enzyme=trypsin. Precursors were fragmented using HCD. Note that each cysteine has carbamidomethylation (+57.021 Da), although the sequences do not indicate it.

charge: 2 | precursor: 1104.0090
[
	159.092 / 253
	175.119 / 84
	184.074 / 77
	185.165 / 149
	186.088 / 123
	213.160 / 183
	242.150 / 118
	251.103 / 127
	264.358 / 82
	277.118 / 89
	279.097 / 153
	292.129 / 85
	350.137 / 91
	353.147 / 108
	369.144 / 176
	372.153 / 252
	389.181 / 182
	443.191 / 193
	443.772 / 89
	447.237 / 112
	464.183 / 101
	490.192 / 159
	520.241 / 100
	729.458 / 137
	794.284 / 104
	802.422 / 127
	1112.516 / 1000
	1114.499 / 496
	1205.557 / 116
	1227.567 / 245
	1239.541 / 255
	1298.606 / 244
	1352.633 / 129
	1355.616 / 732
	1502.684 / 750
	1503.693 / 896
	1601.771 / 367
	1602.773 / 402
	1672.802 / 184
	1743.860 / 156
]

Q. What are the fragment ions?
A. 175.119: y1 +R; 1112.516: y8; 1298.606: y9 +W; 1502.684: y11 +FG; 1601.771: y12 +V; 1672.802: y13 +A; 1743.860: y14 +A; 279.097: b2 +YD; 464.183: b4 +GQ; 1355.616: b12; 251.103: a2; 186.088: int. GQ; 242.150: int. AAV; 292.129: int. YQ; 372.153: int. DGQA; 389.181: int. PYQ; 159.092: imm(W); 1503.693: y11 iso1; 1602.773: y12 iso1

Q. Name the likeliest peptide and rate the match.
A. YDGQAAVFGWPYQECLFR
Match confidence: 99%